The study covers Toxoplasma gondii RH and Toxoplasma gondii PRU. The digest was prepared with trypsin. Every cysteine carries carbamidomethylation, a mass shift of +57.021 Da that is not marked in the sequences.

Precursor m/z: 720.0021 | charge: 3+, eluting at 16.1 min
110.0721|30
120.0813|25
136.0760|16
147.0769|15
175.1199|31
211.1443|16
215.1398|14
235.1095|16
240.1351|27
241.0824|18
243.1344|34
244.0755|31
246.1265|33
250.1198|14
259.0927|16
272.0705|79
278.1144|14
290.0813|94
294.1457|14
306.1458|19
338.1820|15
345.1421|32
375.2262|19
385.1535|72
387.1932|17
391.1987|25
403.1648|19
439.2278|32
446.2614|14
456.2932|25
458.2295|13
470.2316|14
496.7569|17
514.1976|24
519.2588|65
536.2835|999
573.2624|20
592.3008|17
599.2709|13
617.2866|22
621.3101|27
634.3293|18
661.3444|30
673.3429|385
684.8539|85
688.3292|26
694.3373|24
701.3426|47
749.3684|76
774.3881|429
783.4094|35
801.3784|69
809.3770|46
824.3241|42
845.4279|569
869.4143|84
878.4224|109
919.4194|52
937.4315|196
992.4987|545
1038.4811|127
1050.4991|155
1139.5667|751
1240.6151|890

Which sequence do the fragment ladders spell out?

The precursor at m/z 720.0021 with charge 3+ has a neutral mass of 2156.984 Da.

y series (read from the C-terminus; start 19.018, water plus a proton):
y1 175.1199: +156.1021 = R
y2 338.1820: +163.0621 = Y
y3 439.2278: +101.0458 = T
y4 536.2835: +97.0557 = P
y5 673.3429: +137.0594 = H
y6 774.3881: +101.0452 = T
y7 845.4279: +71.0398 = A
y8 992.4987: +147.0708 = F
y9 1139.5667: +147.0680 = F
y10 1240.6151: +101.0484 = T
Spacing between the final y ion and MH+: 917.38 = a gap, not read here

Start at 1.007 (a proton) and follow the b series from the N-terminus:
b2 290.0813: +289.0740 = tentatively C(+57.02) + E, order unknown
b3 403.1648: +113.0835 = L/I

From b 403.1648, y 1240.6151 and the neutral mass: 515.22 = a gap, not read here

Partial sequence: (289.0740 Da)L(515.22 Da)TFFATHPTYR. L stands for leucine or isoleucine, which have the same mass.

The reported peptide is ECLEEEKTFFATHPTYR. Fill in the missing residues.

289.0740: EC(+57.02), 289.073 by calculation
515.22: EEEK, 515.223 by calculation
The peptide's calculated mass is 2156.984 Da.

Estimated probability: 0.99
Ions assigned:
mz,ion
110.0721,immonium H
120.0813,immonium F
136.0760,immonium Y
175.1199,y(1)
215.1398,int LE-CO
241.0824,int EE-H2O
243.1344,int LE
259.0927,int EE
272.0705,b(2)-H2O
290.0813,b(2)
338.1820,y(2)
385.1535,b(3)-H2O
403.1648,b(3)
439.2278,y(3)
496.7569,y(8)++
514.1976,b(4)-H2O
519.2588,y(4)-NH3
536.2835,y(4)
673.3429,y(5)
684.8539,y(11)++
774.3881,y(6)
845.4279,y(7)
869.4143,y(14)-H2O++
878.4224,y(14)++
992.4987,y(8)
1139.5667,y(9)
1240.6151,y(10)